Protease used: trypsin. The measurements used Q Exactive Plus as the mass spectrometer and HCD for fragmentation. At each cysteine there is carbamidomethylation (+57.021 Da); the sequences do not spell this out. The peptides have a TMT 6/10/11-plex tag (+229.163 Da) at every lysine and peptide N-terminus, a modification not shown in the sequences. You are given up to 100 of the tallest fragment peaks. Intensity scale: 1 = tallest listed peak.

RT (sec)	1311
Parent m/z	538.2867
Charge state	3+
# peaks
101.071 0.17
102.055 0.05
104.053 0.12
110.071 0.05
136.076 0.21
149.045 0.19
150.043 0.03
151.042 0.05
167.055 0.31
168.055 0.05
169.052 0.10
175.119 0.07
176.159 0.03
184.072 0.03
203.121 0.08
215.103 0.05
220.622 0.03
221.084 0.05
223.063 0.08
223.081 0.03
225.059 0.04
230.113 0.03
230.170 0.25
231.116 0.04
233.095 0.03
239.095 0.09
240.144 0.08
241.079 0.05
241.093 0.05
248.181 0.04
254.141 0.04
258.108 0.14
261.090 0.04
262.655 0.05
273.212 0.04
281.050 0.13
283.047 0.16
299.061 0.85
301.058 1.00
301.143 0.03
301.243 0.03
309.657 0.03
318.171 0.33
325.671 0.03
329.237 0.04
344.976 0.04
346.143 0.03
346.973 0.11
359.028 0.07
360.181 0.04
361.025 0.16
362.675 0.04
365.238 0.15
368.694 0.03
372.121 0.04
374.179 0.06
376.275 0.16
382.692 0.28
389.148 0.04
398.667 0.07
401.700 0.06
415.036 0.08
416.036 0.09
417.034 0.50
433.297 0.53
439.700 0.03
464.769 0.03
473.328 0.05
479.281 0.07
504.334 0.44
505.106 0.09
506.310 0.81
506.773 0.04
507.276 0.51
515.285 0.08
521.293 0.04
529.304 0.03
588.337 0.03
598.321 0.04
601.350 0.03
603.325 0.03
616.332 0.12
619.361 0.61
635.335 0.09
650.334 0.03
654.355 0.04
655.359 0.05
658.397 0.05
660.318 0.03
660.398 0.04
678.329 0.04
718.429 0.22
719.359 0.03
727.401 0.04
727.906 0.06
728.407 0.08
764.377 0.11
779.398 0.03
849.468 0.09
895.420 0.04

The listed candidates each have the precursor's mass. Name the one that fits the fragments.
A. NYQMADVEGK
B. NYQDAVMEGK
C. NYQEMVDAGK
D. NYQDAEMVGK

C, i.e. NYQEMVDAGK.

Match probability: 0.99
Assignments: 101.071 is imm. Q | 102.055 is imm. E | 104.053 is imm. M | 136.076 is imm. Y | 230.170 is whole tag | 346.143 is int. MVD | 376.275 is y1 | 389.148 is int. QEM | 433.297 is y2 | 479.281 is a2 | 504.334 is y3 | 507.276 is b2 | 601.350 is y4-H2O | 619.361 is y4 | 635.335 is b3 | 718.429 is y5 | 764.377 is b4 | 849.468 is y6 | 895.420 is b5